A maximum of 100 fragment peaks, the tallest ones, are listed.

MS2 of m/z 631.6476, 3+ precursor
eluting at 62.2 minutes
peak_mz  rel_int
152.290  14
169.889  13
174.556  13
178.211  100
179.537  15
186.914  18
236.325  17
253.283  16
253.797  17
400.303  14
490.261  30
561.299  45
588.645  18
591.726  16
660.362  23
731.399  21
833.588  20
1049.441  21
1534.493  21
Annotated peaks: y5 = 561.299, y4 = 490.261, y6 = 660.362, b10 = 1049.441, y7 = 731.399
Plausible peptides: {"LSDFGDDDALLAVATVDR": "90%"}
Mods: none
Calculated monoisotopic mass: 1891.9163 Da
Share of listed intensity explained: 31%
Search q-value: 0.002
From protein: Conserved transmembrane protein (MSMEI_4373, I7G5A6)
Position in protein: 89-106
Residues whose order the peaks leave open: L1-L10, T15-R18

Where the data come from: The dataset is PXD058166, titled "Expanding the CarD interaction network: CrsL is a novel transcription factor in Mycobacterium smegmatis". Material from Mycolicibacterium smegmatis was analysed. Digest: trypsin. Acquired on Orbitrap Fusion Lumos with HCD.